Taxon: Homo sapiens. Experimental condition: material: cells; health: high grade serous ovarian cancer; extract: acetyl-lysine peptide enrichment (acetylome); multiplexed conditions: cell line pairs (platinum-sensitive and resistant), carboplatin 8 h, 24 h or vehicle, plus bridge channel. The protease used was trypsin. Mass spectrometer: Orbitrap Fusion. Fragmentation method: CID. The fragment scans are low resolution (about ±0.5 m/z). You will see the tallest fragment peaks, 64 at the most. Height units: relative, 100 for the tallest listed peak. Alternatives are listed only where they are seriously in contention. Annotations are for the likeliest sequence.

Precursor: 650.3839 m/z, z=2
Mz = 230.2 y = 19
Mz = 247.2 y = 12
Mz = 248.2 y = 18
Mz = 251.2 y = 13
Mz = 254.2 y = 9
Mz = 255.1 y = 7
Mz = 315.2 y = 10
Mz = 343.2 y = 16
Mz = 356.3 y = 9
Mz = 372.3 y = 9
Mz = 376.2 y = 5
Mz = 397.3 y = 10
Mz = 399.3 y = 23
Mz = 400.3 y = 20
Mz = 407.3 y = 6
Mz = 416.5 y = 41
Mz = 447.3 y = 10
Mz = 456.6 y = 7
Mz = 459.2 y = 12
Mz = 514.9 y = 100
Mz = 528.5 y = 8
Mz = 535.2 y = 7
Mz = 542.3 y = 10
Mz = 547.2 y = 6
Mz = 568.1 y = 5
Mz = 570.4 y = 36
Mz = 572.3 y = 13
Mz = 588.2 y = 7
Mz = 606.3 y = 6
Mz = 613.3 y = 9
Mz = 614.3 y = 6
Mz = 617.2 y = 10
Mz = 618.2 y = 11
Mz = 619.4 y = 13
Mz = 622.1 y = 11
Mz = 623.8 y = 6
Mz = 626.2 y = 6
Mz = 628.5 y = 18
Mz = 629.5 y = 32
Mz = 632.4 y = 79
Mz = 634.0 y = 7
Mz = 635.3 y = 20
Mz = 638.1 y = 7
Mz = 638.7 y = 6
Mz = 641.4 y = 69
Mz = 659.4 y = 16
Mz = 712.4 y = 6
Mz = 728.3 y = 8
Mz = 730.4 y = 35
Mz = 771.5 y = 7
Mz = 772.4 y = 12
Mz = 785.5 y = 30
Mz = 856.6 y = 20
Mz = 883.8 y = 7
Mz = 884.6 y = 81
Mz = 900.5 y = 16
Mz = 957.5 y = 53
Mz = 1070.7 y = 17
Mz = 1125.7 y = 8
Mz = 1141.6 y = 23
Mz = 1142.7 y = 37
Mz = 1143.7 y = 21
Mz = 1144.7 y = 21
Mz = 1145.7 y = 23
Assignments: 572.3 [y6+] | 659.4 [y7+ +S] | 730.4 [y8+ +A] | 900.5 [y9+ +K(+42.01)] | 957.5 [y10+ +G] | 343.2 [b1+ +(+229.16)-L] | 400.3 [b2+ +G] | 570.4 [b3+ +K(+42.01)] | 728.3 [b5+ +AS] | 785.5 [b6+ +G] | 884.6 [b7+ +V] | 1125.7 [b10+ +PSG] | 399.3 [y4-NH3+] | 712.4 [y8-H2O+] | 315.2 [a1+] | 372.3 [a2+] | 542.3 [a3+] | 856.6 [a7+]
Best hit: (+229.16)-LGK(+42.01)ASGVPSGR [almost certain]
Formula: C53[13C]4H99N16[15N]O17 | Share of listed intensity explained: 34% | Protein match: tRNA (guanine(26)-N(2))-dimethyltransferase (TRMT1, Q9NXH9) | Residues: 359-369 | Measured neutral mass: 1298.753 Da | Residues the ladder does not order: P8-G10